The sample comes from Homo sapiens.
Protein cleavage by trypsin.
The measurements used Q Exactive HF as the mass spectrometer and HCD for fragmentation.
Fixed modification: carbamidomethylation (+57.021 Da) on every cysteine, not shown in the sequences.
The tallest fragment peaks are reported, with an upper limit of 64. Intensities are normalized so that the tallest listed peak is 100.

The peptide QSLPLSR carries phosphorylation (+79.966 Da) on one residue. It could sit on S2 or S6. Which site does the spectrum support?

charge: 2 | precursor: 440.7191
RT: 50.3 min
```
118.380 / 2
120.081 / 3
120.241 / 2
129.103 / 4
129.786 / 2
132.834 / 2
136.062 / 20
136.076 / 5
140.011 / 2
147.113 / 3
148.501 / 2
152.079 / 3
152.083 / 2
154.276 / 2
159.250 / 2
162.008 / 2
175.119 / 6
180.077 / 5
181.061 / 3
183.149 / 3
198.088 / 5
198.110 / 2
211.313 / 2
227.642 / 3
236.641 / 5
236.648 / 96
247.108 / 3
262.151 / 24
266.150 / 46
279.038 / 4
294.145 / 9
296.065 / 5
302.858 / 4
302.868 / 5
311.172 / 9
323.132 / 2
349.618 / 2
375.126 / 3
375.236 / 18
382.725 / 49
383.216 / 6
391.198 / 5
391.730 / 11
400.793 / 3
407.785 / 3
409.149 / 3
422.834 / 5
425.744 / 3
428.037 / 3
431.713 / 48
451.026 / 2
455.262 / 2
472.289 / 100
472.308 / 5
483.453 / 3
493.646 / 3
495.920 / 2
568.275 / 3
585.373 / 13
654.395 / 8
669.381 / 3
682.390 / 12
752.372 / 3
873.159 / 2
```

It is on S2, making the peptide QS[+79.9663]LPLSR. The fragment evidence, y4^2 at 236.648, y2 at 262.151 and y4 at 472.289, agrees with S2 but not with S6.

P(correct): 0.99
Explained peaks: y1 = 175.119; b2-H3PO4 = 198.088; y4-H2O^2 = 227.642; y4^2 = 236.648; y2 = 262.151; b2-NH3 = 279.038; b2 = 296.065; b3-H3PO4 = 311.172; y3 = 375.236; precursor-H3PO4^2 = 391.730; b3 = 409.149; precursor-H2O^2 = 431.713; y4-NH3 = 455.262; y4 = 472.289; y5 = 585.373; y6-H3PO4 = 654.395; y6 = 752.372